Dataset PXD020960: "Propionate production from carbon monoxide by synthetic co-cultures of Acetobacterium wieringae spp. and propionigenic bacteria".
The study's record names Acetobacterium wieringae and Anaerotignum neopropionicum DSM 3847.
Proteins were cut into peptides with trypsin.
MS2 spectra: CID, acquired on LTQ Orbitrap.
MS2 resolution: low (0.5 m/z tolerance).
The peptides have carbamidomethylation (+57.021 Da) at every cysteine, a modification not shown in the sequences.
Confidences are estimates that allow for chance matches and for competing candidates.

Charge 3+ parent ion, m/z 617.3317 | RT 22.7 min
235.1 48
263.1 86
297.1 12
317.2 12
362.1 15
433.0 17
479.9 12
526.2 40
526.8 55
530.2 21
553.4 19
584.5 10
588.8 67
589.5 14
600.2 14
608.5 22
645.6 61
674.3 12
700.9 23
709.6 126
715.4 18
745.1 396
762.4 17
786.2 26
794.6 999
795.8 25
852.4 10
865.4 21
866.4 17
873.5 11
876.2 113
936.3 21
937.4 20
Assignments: y(11)²⁺ at 588.8, y(13)²⁺ at 709.6, y(14)²⁺ at 745.1, y(15)²⁺ at 794.6, y(16)²⁺ at 876.2, b(2) at 263.1, b(3) at 362.1, b(6) at 674.3, a(2) at 235.1
Rank 1: VYVAQIAM(+15.99)GADKNQVVK
ID confidence: firm
Chemical formula: C81H136N22O25S
Calculated mass: 1848.9768 Da
Explained intensity: 78%
Bonds covered: 5 of 16
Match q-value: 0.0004
Taxon: Anaerotignum neopropionicum
Measured neutral mass: 1848.973 Da
Peptide ends: one end was not made by the enzyme